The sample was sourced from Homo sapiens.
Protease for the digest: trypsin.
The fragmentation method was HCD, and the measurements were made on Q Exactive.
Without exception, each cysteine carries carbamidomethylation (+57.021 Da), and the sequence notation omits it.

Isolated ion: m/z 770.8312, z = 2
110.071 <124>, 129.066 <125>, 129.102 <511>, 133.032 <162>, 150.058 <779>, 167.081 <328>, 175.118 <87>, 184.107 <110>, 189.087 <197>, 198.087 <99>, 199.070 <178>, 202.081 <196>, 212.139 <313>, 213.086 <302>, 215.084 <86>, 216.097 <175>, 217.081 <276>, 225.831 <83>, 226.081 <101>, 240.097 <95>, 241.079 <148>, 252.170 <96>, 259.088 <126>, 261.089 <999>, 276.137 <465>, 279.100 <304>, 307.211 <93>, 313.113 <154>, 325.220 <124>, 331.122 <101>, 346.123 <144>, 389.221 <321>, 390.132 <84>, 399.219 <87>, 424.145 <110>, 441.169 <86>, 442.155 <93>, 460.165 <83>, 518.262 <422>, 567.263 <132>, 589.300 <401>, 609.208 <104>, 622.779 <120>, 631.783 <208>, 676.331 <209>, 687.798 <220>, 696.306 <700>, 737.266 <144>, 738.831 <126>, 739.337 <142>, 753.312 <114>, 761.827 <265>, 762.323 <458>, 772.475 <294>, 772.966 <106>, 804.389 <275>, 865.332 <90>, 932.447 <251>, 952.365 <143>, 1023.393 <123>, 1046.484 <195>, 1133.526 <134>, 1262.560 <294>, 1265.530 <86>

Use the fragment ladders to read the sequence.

A precursor at m/z 770.8312 with charge 2+ means a neutral mass of 1539.648 Da.

Reading from the C-terminal end, the y series starts at water plus a proton (19.018):
y1 150.058: +131.040 = M
y2 279.100: +129.042 = E
y? 865.332: +586.232 = a gap, left open
y? 952.365: +87.033 = S
y? 1023.393: +71.028 = A
y? 1265.530: +242.137 = a gap consistent with E + L/I, or K + N
Last y ion to whole peptide (MH+): 275.13 = a gap consistent with F + Q, or K + M(+15.99)

Take a proton (1.007) as the start and read the b series from the N-terminus:
b2 276.137: +275.130 = a gap consistent with F + Q, or K + M(+15.99)
b3 389.221: +113.084 = L/I
b4 518.262: +129.041 = E
b5 589.300: +71.038 = A
b6 676.331: +87.031 = S
b7 804.389: +128.058 = Q
b8 932.447: +128.058 = Q
b9 1046.484: +114.037 = N
b10 1133.526: +87.042 = S
b11 1262.560: +129.034 = E
MH+ - H2O - last b ion: 260.08 = a gap consistent with E + M

So far the sequence reads (275.130 Da)LEASQQNSEEM, with masses in place of the unread parts. L stands for leucine or isoleucine, which have the same mass.

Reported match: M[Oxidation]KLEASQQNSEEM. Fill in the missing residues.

- M[Oxidation]K: calculated 275.130, observed 275.130
Whole peptide: calculated 1539.655 Da, measured 1539.648.

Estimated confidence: 99%
Labelled peaks: 150.058 y1, 189.087 int. SE-CO, 198.087 int. SQ-H2O, 199.070 int. SE-H2O, 202.081 int. NS, 212.139 b2-CH4SO, 216.097 int. SQ, 217.081 int. SE, 261.089 y2-H2O, 276.137 b2, 279.100 y2, 313.113 int. NSE-H2O, 325.220 b3-CH4SO, 331.122 int. NSE, 346.123 int. SEE, 389.221 b3, 390.132 y3-H2O, 460.165 int. NSEE, 518.262 b4, 567.263 b10++, 589.300 b5, 622.779 b11-H2O++, 631.783 b11++, 676.331 b6, 687.798 b12-NH3++, 696.306 b12++, 738.831 prec-CH4SO++, 739.337 prec-CH4SO++ iso1, 761.827 prec-H2O++, 762.323 prec-NH3++, 804.389 b7, 865.332 y7, 932.447 b8, 952.365 y8, 1023.393 y9, 1046.484 b9, 1133.526 b10, 1262.560 b11, 1265.530 y11